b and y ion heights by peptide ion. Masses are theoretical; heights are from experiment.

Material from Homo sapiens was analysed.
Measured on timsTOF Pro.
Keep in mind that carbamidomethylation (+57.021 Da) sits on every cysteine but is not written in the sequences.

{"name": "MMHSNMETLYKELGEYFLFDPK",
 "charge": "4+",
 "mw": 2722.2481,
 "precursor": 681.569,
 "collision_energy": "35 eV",
 "peak_mz": [244.166, 310.176, 359.193, 400.147, 506.261, 601.222, 619.345, 679.337, 683.801, 732.263, 743.385, 766.413, 861.305, 897.897, 929.477, 962.353, 979.428, 996.504, 1075.437, 1115.541, 1238.500, 1357.667],
 "relInt": [518, 671, 379, 576, 66, 613, 722, 66, 445, 190, 707, 868, 394, 860, 321, 481, 999, 518, 394, 146, 401, 226],
 "ann": ["y2", "y5^2", "y3", "b3", "y4", "b5", "y5", "y11^2", "b11^2", "b6", "y12^2", "y6", "b7", "b15^2", "y7", "b8", "b16^2", "y16^2", "b9", "y9", "b10", "y11"]}

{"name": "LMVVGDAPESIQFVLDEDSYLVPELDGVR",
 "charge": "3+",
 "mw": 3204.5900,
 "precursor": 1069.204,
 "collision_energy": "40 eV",
 "peak_mz": [245.132, 331.209, 344.200, 446.236, 615.317, 686.354, 688.362, 783.407, 785.415, 884.484, 912.450, 997.568, 999.482, 1112.566, 1160.631, 1212.102, 1240.624, 1247.663, 1362.690, 1387.693, 1486.761],
 "relInt": [174, 324, 344, 201, 249, 509, 36, 217, 999, 221, 280, 541, 178, 197, 178, 348, 304, 122, 320, 229, 233],
 "ann": ["b2", "y3", "b3", "y4", "b6", "b7", "y6", "b8", "y7", "y8", "b9", "y9", "b10", "b11", "y10", "y21^2", "b12", "y11", "y12", "b13", "b14"]}

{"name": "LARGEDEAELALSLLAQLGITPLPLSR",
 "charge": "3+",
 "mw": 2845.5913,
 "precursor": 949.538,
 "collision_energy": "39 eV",
 "peak_mz": [262.151, 392.240, 472.288, 527.294, 542.767, 578.286, 585.372, 597.864, 633.382, 634.828, 642.321, 678.344, 682.425, 734.886, 771.363, 783.472, 791.428, 826.946, 842.400, 890.976, 896.556, 938.585, 947.518, 953.578, 971.443, 976.028, 1032.570, 1066.662, 1083.094, 1084.527, 1131.621, 1155.564, 1188.163, 1194.720, 1236.689, 1253.692, 1265.758, 1268.648, 1293.231, 1355.680, 1468.764, 1581.848, 1652.885],
 "relInt": [187, 230, 572, 213, 244, 488, 125, 172, 123, 277, 68, 429, 999, 207, 142, 905, 568, 269, 191, 351, 437, 86, 226, 698, 217, 183, 211, 314, 158, 180, 96, 213, 242, 304, 88, 74, 98, 234, 133, 137, 21, 98, 100],
 "ann": ["y2", "y7^2", "y4", "b5", "b10^2", "b11^2", "y5", "y11^2", "y12^2", "b12^2", "b6", "b13^2", "y6", "b14^2", "b7", "y7", "b15^2", "b16^2", "b8", "b17^2", "y8", "y18^2", "b18^2", "y9", "b9", "b19^2", "b20^2", "y10", "b21^2", "b10", "b22^2", "b11", "b23^2", "y11", "b24^2", "y24^2", "y12", "b12", "b25^2", "b13", "b14", "b15", "b16"]}